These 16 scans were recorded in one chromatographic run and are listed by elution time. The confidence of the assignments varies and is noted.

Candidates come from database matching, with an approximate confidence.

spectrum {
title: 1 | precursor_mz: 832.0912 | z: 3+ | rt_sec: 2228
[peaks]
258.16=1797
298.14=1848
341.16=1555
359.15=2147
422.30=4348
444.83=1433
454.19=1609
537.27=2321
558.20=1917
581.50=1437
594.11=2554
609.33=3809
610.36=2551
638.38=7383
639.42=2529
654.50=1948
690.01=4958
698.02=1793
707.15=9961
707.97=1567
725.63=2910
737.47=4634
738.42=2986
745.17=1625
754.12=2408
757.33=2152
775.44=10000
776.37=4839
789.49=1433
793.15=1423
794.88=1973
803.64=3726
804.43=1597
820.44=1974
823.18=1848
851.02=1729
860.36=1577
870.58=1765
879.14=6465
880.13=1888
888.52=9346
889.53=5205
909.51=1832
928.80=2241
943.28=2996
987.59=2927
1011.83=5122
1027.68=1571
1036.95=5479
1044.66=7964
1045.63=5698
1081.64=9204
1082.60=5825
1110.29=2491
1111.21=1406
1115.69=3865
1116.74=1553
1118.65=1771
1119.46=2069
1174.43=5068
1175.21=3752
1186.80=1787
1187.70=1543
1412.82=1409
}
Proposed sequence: AWTIHKGDTAPEAAGVIHTDFQK at M+1 [99%]
Modifications: none
Molecular formula: C112H169N31O34
Share of listed intensity explained: 83%
Measured neutral mass: 2493.252 Da (M+1 peak)
Residues whose order the peaks leave open: A1-W2, G7-D8, T9-A10, P11-E12
Fragment ions: y6 775.44 | y13++ 707.15 | y7 888.52 | b10 1081.64 | y9 1044.66 | y5 638.38 | y17++ 879.14 | b10 iso1 1082.60 | y9 iso1 1045.63 | b20++ 1036.95 | y7 iso1 889.53 | y19++ 1011.83 | b22++ 1174.43 | b13++ 690.01 | y6 iso1 776.37 | b6 737.47 | y3 422.30 | y10 1115.69 | b5 609.33 | b16++ 803.64 | y18++ 943.28 | y8 987.59 | b14++ 725.63 | y11++ 594.11 | y5 iso1 639.42 | b21++ 1110.29 | b15++ 754.12 | y4 537.27 | b18++ 928.80 | y6-H2O 757.33 | b3 359.15 | b12++ 654.50 | b8 909.51 | b2 258.16 | y13-H2O++ 698.02 | y11 1186.80 | y21++ 1118.65 | b15-H2O++ 745.17 | b17++ 860.36 | b20-H2O++ or y9-NH3 1027.68 | b3-H2O 341.16 | y10 iso1 1116.74 | y11 iso1 1187.70 | y7++ 444.83 | y15++ 793.15 | y13 1412.82

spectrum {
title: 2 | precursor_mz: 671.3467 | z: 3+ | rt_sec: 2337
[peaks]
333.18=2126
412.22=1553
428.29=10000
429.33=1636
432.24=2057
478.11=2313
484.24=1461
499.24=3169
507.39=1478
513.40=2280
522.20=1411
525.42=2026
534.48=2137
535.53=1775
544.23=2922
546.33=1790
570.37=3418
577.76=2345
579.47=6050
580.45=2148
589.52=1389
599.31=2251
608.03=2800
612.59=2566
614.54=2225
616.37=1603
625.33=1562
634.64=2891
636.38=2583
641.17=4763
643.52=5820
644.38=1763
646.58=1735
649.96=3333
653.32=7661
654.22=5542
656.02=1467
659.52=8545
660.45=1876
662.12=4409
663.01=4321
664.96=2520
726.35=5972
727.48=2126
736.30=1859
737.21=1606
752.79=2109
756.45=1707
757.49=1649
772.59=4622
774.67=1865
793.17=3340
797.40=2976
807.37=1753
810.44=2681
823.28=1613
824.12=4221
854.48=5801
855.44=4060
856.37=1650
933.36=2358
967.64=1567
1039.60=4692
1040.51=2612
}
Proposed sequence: ELAHLAHTVNAGAFM[Oxidation]VGTR at M+1 [98%]
Modifications: oxidation on M15
Molecular formula: C87H139N27O26S
Share of listed intensity explained: 30%
Measured neutral mass: 2011.018 Da (M+1 peak)
Residues whose order the peaks leave open: E1-H7, T8-V9, F14-M15, G17-R19
Fragment ions: y5 or b11++ 579.47 | y6 726.35 | b13++ 643.52 | y8 854.48 | y10 1039.60 | b7 772.59 | y8 iso1 855.44 | y7 797.40 | b10++ 544.23 | b12++ 608.03 | y10 iso1 1040.51 | y3 333.18 | y6 iso1 727.48 | y4 432.24 | b5-H2O 546.33

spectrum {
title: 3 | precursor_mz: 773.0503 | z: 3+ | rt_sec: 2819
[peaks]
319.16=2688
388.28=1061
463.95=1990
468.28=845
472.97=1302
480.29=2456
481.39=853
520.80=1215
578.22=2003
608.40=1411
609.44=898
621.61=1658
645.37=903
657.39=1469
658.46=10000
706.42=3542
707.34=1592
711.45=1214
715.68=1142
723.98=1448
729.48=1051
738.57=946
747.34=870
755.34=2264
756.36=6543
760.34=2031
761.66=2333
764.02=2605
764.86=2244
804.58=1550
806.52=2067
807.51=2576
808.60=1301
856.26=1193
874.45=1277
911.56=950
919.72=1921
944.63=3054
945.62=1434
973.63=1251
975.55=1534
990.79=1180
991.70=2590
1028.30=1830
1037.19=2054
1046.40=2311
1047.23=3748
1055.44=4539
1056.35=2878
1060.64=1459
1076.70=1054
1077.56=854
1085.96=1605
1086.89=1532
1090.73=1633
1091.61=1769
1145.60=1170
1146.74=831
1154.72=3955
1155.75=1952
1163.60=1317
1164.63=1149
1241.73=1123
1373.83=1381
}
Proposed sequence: HAQGTICYTTSPIHTPESFVK [99%]
Modifications: none
Molecular formula: C103H157N27O32S
Share of listed intensity explained: 48%
Measured neutral mass: 2316.129 Da
Residues whose order the peaks leave open: Q3-I6, P12-I13, S18-K21
Fragment ions: b14++ 756.36 | y19++ 1055.44 | y10 1154.72 | y6 706.42 | y8 944.63 | y7 807.51 | y4 480.29 | b15++ 806.52 | y10++ 578.22 | y10 iso1 1155.75 | b17++ 919.72 | y11++ 621.61 | y20++ 1090.73 | y6 iso1 707.34 | b9 975.55 | y8 iso1 945.62 | b6 608.40 | b13 1373.83 | b11 1163.60 | y8++ 472.97 | y7 iso1 808.60 | b8 874.45 | b7 711.45 | b11-H2O 1145.60 | b11 iso1 1164.63 | y11 1241.73 | b10 1076.70 | y5 609.44 | b10 iso1 1077.56 | y4 iso1 481.39 | b11-H2O iso1 1146.74

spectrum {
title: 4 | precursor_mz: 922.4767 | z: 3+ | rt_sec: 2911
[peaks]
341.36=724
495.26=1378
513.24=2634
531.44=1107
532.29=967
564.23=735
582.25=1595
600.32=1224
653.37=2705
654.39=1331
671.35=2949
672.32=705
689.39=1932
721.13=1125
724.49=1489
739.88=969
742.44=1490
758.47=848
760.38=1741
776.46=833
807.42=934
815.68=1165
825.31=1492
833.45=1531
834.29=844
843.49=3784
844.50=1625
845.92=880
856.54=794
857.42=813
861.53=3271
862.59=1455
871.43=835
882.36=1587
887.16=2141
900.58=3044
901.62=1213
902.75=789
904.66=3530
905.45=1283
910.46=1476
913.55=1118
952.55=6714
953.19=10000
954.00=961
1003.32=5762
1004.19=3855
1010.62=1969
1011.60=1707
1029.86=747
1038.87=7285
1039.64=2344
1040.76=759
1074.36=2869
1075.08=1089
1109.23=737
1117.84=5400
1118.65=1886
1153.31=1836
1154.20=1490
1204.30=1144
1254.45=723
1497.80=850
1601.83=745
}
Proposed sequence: SGLTTASAATGPTAVGVGPAARPWPEDAR at M+1 [90%]
Modifications: none
Molecular formula: C119H190N36O40
Share of listed intensity explained: 51%
Measured neutral mass: 2764.408 Da (M+1 peak)
Residues whose order the peaks leave open: S1-L3, G11-T13, A14-V15, G16-R29
Fragment ions: y21++ 1038.87 | y19++ 952.55 | y20++ 1003.32 | y23++ 1117.84 | b10-H2O 843.49 | b10 861.53 | b11-H2O 900.58 | b8-H2O 671.35 | y22++ 1074.36 | b6-H2O 513.24 | b8 689.39 | y24++ 1153.31 | b9 760.38 | b10-H2O iso1 844.50 | a10 833.45 | y16++ 825.31 | b9-H2O 742.44 | b10 iso1 862.59 | b7-H2O 600.32 | b11-H2O iso1 901.62 | b6 531.44 | y14++ 739.88 | b4-H2O 341.36 | y26++ 1254.45 | b8-H2O iso1 672.32

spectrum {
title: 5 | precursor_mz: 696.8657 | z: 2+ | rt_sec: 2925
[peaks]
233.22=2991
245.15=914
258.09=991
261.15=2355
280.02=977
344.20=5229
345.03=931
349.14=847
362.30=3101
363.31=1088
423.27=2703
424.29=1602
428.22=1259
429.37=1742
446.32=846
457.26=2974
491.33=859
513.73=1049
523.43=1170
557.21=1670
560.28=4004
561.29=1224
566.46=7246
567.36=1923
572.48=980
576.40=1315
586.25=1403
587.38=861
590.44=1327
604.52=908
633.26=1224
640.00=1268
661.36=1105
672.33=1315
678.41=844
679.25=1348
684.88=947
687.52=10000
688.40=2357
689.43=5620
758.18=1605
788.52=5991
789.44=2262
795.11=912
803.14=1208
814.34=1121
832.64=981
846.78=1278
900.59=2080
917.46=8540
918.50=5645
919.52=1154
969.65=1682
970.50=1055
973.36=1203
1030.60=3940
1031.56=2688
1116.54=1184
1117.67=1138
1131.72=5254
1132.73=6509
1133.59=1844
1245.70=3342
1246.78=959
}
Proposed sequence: LFTIEVEHFEK at M+1 [99%]
Modifications: none
Molecular formula: C66H98N14O19
Share of listed intensity explained: 66%
Measured neutral mass: 1391.717 Da (M+1 peak)
Residues whose order the peaks leave open: none
Fragment ions: parent-H2O++ 687.52 | y7 917.46 | y9++ 566.46 | y6 788.52 | y7 iso1 918.50 | y5 689.43 | y9 1131.72 | b3-H2O 344.20 | y4 560.28 | y8 1030.60 | b10 1245.70 | b3 362.30 | a2 233.22 | b4-H2O 457.26 | y3 423.27 | y8 iso1 1031.56 | b2 261.15 | y6 iso1 789.44 | b8 969.65 | a5 576.40 | y5-NH3 672.33 | y10++ 640.00 | y4 iso1 561.29 | b9 1116.54 | b3 iso1 363.31 | b8 iso1 970.50 | b7 832.64 | b10 iso1 1246.78 | b5 604.52

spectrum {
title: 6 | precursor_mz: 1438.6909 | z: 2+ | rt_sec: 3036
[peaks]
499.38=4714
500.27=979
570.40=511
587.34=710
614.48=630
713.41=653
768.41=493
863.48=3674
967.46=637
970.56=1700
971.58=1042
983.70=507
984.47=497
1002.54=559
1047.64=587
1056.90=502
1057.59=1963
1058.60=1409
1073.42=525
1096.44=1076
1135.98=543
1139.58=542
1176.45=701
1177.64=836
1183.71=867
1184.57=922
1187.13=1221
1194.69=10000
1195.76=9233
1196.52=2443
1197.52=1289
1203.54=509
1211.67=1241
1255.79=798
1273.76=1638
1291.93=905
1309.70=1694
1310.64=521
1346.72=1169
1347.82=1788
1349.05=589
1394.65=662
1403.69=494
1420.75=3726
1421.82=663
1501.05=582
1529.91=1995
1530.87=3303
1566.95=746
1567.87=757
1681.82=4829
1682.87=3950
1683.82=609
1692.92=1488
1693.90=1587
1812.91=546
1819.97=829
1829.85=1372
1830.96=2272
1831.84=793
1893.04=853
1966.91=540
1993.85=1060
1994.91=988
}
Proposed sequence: VTGLDTPAGAYHYGYDHSGSLVDAVGPR at M+1 [99%]
Modifications: none
Molecular formula: C127H187N35O42
Share of listed intensity explained: 59%
Measured neutral mass: 2875.367 Da (M+1 peak)
Residues whose order the peaks leave open: V1-T6, A8-Y11, G19-L21, A24-R28
Fragment ions: y12 1194.69 | y12 iso1 1195.76 | b16 1681.82 | y5 499.38 | b16 iso1 1682.87 | y15 1529.91 | y11 1057.59 | y10 970.56 | y13 1309.70 | y16 iso1 1693.90 | y16 1692.92 | y11 iso1 1058.60 | y17 1829.85 | b13 1346.72 | y21++ 1096.44 | y10 iso1 971.58 | y5 iso1 500.27 | b12 1183.71 | y12-NH3 1177.64 | b15 iso1 1567.87 | b15 1566.95 | b6 587.34 | y7 713.41 | y6 614.48 | y17-NH3 1812.91 | y13 iso1 1310.64 | b6-NH3 570.40 | b14 1403.69

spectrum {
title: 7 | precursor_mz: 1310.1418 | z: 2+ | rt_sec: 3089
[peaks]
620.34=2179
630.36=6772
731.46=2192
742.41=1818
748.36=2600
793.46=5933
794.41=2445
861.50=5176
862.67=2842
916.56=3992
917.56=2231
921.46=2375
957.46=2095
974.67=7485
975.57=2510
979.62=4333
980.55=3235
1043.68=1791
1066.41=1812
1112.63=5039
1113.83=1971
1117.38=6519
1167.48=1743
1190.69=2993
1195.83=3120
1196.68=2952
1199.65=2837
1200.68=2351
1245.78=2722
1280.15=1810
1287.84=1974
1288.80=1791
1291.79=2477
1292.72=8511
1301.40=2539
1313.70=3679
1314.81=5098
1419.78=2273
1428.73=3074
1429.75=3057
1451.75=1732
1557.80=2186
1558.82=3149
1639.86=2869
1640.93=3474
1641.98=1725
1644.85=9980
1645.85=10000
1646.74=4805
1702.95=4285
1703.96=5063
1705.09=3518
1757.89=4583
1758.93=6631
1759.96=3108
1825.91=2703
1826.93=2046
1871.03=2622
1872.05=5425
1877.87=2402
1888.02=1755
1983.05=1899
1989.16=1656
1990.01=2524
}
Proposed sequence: VQSAPHQLLSEDNGYWYGQVAGAK at M+1 [98%]
Modifications: none
Molecular formula: C117H172N32O37
Share of listed intensity explained: 53%
Measured neutral mass: 2618.269 Da (M+1 peak)
Residues whose order the peaks leave open: V1-A4, P5-H6, G14-Y15, G18-K24
Fragment ions: y15 iso1 1645.85 | y15 1644.85 | b9 974.67 | y7 630.36 | y20++ 1117.38 | y8 793.46 | b8 861.50 | y16 1757.89 | y9 979.62 | y12 1313.70 | b15 iso1 1640.93 | y9 iso1 980.55 | y13 1428.73 | y13 iso1 1429.75 | b11 1190.69 | b15 1639.86 | b8 iso1 862.67 | y11 1199.65 | b16 1825.91 | y17 1871.03 | b7 748.36 | b9 iso1 975.57 | y8 iso1 794.41 | y11 iso1 1200.68 | b13 1419.78 | b7-NH3 731.46 | y14 1557.80 | b6 620.34 | b9-NH3 957.46 | b16 iso1 1826.93 | b10-H2O 1043.68

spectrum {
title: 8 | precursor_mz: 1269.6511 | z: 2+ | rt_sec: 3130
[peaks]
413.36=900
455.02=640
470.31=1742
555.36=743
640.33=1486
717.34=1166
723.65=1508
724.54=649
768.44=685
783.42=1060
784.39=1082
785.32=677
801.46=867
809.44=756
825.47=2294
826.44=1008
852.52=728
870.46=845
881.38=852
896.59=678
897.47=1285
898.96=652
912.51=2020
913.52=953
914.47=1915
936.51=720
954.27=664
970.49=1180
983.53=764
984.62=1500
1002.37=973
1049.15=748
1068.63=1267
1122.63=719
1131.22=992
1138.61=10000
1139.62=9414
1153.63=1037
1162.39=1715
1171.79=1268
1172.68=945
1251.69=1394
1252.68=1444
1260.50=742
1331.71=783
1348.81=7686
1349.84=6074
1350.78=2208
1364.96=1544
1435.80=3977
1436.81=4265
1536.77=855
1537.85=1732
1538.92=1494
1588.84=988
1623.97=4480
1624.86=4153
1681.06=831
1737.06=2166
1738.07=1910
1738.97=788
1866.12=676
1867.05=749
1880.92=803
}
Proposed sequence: LTNLETELSTSPLPESGQGIGHTR at M+1 [90%]; alternatively LTNLETELSTSPLPESGQ[Deamidated]GIGHTR [10%]
Modifications: none
Molecular formula: C107H177N31O40
Share of listed intensity explained: 65%
Measured neutral mass: 2537.288 Da (M+1 peak)
Residues whose order the peaks leave open: L1-T2, N3-T6, P14-E15, G19-I20, H22-R24
Fragment ions for the leading candidate: y11 1138.61 | y13 1348.81 | y13 iso1 1349.84 | y16 1623.97 | y14 iso1 1436.81 | y16 iso1 1624.86 | y14 1435.80 | y8 825.47 | y17 1737.06 | y9 912.51 | b8 914.47 | y17 iso1 1738.07 | y4 470.31 | y22++ 1162.39 | b9-NH3 984.62 | y6 640.33 | y12 1251.69 | b8-NH3 897.47 | b7-NH3 784.39 | b7-H2O 783.42 | y8 iso1 826.44 | y9 iso1 913.52 | y3 413.36 | b7 801.46 | y15 1536.77 | b18-NH3 1880.92 | y13-NH3 1331.71 | b9-H2O 983.53 | y18 iso1 1867.05 | b22-H2O++ 1122.63 | y7 768.44 | b8-H2O 896.59 | b7-NH3 iso1 785.32 | y18 1866.12

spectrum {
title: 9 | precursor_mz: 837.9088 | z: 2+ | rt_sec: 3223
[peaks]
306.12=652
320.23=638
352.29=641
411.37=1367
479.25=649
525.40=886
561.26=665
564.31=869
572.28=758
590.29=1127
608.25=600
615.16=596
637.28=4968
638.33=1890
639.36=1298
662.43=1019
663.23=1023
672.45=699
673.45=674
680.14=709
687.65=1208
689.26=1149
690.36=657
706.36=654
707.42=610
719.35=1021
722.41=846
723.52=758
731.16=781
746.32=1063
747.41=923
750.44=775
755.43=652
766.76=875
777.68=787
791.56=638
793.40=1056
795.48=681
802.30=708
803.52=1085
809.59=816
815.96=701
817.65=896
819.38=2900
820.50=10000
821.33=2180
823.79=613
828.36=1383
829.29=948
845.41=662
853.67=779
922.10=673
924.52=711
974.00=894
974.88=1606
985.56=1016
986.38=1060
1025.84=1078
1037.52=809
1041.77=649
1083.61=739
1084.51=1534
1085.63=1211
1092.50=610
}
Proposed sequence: AAVGAGYVYAIC[Carbamidomethyl]GNMR at M+2 [85%]
Modifications: carbamidomethylation on C12
Molecular formula: C72H113N21O21S2
Share of listed intensity explained: 18%
Measured neutral mass: 1673.803 Da (M+2 peak)
Residues whose order the peaks leave open: A1-Y7, Y9-A10, C12-N14, M15-R16
Fragment ions: y5 637.28 | y5 iso1 638.33 | b8 689.26 | b7 590.29 | y6 750.44 | b7-H2O 572.28 | y9 1083.61 | b8 iso1 690.36 | y2 306.12 | b5-H2O 352.29

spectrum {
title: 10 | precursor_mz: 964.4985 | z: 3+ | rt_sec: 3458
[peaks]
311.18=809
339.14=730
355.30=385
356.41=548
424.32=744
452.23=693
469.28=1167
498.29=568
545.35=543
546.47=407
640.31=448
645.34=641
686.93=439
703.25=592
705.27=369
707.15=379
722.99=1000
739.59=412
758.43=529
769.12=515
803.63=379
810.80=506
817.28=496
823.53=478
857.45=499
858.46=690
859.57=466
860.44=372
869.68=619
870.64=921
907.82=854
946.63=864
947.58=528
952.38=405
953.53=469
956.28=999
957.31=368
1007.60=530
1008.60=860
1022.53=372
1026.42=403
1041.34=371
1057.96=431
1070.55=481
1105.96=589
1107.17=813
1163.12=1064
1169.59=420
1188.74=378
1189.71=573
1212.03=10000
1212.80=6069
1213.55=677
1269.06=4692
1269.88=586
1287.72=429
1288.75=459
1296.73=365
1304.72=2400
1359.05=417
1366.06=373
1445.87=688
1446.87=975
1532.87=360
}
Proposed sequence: GIIANPN[Deamidated]C[Carbamidomethyl]TTMAAMPVLKPLHDEAGLR [55%]; alternatively GIIANPNC[Carbamidomethyl]TTMAAMPVLKPLHDEAGLR at M+1 [25%]; alternatively GIIAN[Deamidated]PNC[Carbamidomethyl]TTMAAMPVLKPLHDEAGLR [5%]
Measured neutral mass: 2890.474 Da
Fragment ions for the leading candidate: y22++ 1212.03 | y23++ 1269.06 | y24++ 1304.72 | b5 469.28 | y13++ 722.99 | y25+++ 907.82 | b5-NH3 452.23 | y20++ 1105.96 | y5 545.35 | y9 1007.60 | b4 355.30

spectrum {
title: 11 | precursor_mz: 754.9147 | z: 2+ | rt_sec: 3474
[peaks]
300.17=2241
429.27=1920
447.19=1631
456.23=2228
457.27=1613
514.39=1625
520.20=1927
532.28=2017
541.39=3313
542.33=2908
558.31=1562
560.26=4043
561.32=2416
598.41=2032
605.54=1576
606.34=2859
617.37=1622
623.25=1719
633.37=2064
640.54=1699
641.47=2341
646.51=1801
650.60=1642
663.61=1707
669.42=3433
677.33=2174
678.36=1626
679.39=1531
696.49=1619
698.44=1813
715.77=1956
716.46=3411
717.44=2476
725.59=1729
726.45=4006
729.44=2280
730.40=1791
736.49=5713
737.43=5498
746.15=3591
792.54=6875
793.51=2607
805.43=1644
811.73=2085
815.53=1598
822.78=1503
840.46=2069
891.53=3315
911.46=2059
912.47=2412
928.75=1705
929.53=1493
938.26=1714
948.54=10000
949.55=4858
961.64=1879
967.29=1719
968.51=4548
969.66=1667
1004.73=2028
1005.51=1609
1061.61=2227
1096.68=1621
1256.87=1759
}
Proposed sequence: GELFLGVDAGSTTIK at M+1 [90%]
Modifications: none
Molecular formula: C67H110N16O23
Share of listed intensity explained: 33%
Measured neutral mass: 1507.815 Da (M+1 peak)
Residues whose order the peaks leave open: G1-L3, G10-K15
Fragment ions: y10 948.54 | y8 792.54 | y10 iso1 949.55 | b5 560.26 | b7 716.46 | y9 891.53 | y6 606.34 | y8 iso1 793.51 | b3 300.17 | y11 1061.61 | y7 677.33 | y5-NH3 or a5 532.28 | b4-H2O 429.27 | b7-H2O 698.44 | b4 447.19 | b6 617.37

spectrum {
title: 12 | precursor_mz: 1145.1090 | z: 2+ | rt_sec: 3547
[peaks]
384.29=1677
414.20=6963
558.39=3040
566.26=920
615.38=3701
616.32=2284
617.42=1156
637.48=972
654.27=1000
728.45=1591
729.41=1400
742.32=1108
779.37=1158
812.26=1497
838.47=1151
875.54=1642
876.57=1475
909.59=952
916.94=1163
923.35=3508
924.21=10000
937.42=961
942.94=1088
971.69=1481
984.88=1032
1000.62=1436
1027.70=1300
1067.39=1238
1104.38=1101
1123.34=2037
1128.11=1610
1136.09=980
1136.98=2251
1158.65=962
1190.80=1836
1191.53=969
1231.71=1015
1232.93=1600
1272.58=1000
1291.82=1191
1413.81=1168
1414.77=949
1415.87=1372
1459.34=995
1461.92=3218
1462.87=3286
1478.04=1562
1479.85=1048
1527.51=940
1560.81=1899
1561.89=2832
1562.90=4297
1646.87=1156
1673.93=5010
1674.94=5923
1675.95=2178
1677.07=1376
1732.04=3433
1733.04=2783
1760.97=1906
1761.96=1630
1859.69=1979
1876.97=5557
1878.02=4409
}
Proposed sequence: AGISDPN[Deamidated]RPTGSFLFLGPTGVGK [75%]; alternatively AGISDPNRPTGSFLFLGPTGVGK at M+1 [15%]
Measured neutral mass: 2288.203 Da
Fragment ions for the leading candidate: b16 1674.94 | y7 615.38 | y18++ 923.35 | b17 1732.04 | y6 558.39 | b15 1561.89 | b17 iso1 1733.04 | b16 iso1 1675.95 | y9 875.54 | y8 728.45 | y10-NH3 971.69 | a16 1646.87 | parent-H2O++ 1136.09 | b9 909.59 | b14 1414.77

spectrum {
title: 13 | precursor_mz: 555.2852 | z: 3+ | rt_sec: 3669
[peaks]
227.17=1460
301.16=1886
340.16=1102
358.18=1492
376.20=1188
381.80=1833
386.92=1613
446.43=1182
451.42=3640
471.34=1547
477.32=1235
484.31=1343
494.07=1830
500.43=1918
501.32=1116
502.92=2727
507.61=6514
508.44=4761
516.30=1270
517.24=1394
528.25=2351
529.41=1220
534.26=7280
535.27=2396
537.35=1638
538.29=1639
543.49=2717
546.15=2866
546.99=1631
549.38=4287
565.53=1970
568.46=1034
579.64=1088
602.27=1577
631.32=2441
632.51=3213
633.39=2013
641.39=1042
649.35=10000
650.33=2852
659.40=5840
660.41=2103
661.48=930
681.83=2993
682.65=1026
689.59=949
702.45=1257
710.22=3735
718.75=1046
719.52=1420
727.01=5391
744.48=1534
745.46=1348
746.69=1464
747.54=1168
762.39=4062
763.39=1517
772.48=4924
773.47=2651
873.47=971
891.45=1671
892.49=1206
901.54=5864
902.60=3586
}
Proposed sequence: IIDSVMIELDGTDNK at M+1 [99%]
Modifications: none
Molecular formula: C70H119N17O27S
Share of listed intensity explained: 59%
Measured neutral mass: 1662.834 Da (M+1 peak)
Residues whose order the peaks leave open: D3-V5, D13-K15
Fragment ions: y6 649.35 | y5 534.26 | b9++ 507.61 | b8 901.54 | b6 659.40 | b7 772.48 | parent-H2O+++ 549.38 | y7 762.39 | b8++ 451.42 | b8 iso1 902.60 | y6 iso1 650.33 | y9++ 502.92 | b7 iso1 773.47 | y5 iso1 535.27 | b5 528.25 | b6 iso1 660.41 | b10++ 565.53 | y7++ 381.80 | y8 891.45 | b7++ 386.92 | y7 iso1 763.39 | y3-H2O 358.18 | b2 227.17 | y5-NH3 517.24 | y5-H2O 516.30 | y4 477.32 | y8 iso1 892.49 | y3 376.20 | y8++ 446.43 | b6-H2O 641.39 | y10++ 568.46

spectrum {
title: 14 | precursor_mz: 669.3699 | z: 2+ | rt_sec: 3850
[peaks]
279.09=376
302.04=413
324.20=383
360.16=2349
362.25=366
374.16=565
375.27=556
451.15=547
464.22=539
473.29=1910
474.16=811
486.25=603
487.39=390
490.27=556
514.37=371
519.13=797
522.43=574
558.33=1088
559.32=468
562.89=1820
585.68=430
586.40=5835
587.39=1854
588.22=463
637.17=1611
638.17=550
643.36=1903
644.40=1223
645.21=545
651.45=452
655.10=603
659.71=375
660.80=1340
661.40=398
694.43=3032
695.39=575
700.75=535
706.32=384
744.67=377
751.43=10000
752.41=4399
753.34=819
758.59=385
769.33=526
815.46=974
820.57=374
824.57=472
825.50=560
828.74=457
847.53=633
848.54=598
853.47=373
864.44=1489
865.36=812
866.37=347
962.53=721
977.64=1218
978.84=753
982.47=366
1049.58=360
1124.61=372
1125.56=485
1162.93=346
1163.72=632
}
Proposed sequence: LVM[Oxidation]LLGGFDSIR at M+1 [99%]
Modifications: oxidation on M3
Molecular formula: C60H101N15O17S
Share of listed intensity explained: 68%
Measured neutral mass: 1336.725 Da (M+1 peak)
Residues whose order the peaks leave open: L1-V2, I11-R12
Fragment ions: y7 751.43 | b5 586.40 | y7 iso1 752.41 | y6 694.43 | b3 360.16 | b4 473.29 | b6 643.36 | b5 iso1 587.39 | y10++ 562.89 | y5 637.17 | y8 864.44 | y9 977.64 | a5 558.33 | y8 iso1 865.36 | b4 iso1 474.16 | y9 iso1 978.84 | b9 962.53 | b8 847.53 | y6 iso1 695.39 | y3 375.27 | y4 490.27 | y5 iso1 638.17 | y10 1124.61 | b10 1049.58

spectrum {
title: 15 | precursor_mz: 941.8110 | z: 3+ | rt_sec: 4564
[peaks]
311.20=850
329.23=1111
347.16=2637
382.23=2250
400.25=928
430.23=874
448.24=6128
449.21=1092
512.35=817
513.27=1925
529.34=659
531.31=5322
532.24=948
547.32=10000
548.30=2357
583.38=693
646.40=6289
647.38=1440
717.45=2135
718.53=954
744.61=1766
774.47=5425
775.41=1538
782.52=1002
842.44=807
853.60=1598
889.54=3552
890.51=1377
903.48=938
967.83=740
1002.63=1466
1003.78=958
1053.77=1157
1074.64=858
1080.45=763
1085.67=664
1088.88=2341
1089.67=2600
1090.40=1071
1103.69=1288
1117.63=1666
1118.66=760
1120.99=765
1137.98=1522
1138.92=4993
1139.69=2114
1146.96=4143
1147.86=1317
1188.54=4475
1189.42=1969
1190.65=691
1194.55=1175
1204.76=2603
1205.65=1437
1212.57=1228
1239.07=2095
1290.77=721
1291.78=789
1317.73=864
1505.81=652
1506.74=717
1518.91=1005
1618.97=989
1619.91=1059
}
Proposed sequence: SVAAAMPTSSSLSTTLLSDLDGAVVTDGR at M+1 [99%]
Modifications: none
Molecular formula: C117H200N32O46S
Share of listed intensity explained: 80%
Measured neutral mass: 2822.411 Da (M+1 peak)
Residues whose order the peaks leave open: S1-A4, P7-S10, S11-L12, T15-L16, D27-R29
Fragment ions: y5 547.32 | y6 646.40 | y4 448.24 | y8 774.47 | b6 531.31 | b24++ 1138.92 | b25++ 1188.54 | y23++ 1146.96 | y9 889.54 | y3 347.16 | y12 1204.76 | y5 iso1 548.30 | b5-H2O 382.23 | y7 717.45 | b6-H2O 513.27 | b16-H2O++ 744.61 | y11 1117.63 | b18++ 853.60 | y8 iso1 775.41 | y10 1002.63 | y6 iso1 647.38 | y12 iso1 1205.65 | y9 iso1 890.51 | b12 1103.69 | y24++ 1212.57 | b22++ 1053.77 | b4 329.23 | y4 iso1 449.21 | b17 iso1 1619.91 | b17 1618.97 | y10 iso1 1003.78 | y7 iso1 718.53 | b6 iso1 532.24 | b10 903.48 | b5 400.25 | y4-H2O 430.23 | y13 1317.73 | b4-H2O 311.20 | b14 1291.78 | y11 iso1 1118.66 | b20++ 967.83 | b16 iso1 1506.74 | b13 1190.65 | b12-H2O 1085.67 | y5-H2O 529.34 | b16 1505.81

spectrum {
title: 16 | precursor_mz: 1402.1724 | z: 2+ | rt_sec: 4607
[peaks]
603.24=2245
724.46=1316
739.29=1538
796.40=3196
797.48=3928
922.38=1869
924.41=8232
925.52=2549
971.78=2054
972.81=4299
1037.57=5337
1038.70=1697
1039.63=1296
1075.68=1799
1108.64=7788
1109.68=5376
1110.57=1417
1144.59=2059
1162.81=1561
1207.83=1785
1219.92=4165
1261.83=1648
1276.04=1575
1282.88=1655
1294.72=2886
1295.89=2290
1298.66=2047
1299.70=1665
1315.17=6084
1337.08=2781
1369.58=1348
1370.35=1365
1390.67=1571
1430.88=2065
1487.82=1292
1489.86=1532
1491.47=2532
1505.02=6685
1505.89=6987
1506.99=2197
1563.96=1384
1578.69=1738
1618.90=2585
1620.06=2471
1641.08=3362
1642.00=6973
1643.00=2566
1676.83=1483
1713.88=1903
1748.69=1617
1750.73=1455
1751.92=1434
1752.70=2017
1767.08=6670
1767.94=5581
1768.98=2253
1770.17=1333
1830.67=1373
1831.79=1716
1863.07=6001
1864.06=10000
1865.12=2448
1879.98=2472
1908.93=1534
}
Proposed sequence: SSPM[Oxidation]GSVDYPFNPLSVALGAGC[Carbamidomethyl]SFVAR at M+1 [75%]; alternatively SSPM[Oxidation]GSVDYPFN[Deamidated]PLSVALGAGC[Carbamidomethyl]SFVAR [10%]
Measured neutral mass: 2802.330 Da (M+1 peak)
Fragment ions for the leading candidate: y9 924.41 | y11 1108.64 | y15 iso1 1505.89 | y15 1505.02 | y18 1863.07 | y11 iso1 1109.68 | y10 1037.57 | y7 796.40 | y13 1294.72 | y16 1618.90 | y9 iso1 925.52 | y16 iso1 1620.06 | y13 iso1 1295.89 | b12 1298.66 | b9-H2O 922.38 | b15-NH3 1578.69 | y10 iso1 1038.70 | b12 iso1 1299.70 | y6 739.29 | b16-H2O 1676.83 | y15-NH3 1487.82

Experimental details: Source species: Cutibacterium granulosum DSM 20700. Proteins were digested with trypsin. For these measurements the instrument was Orbitrap Fusion Lumos and fragmentation was done by CID. The fragment scans are low resolution (about ±0.5 m/z).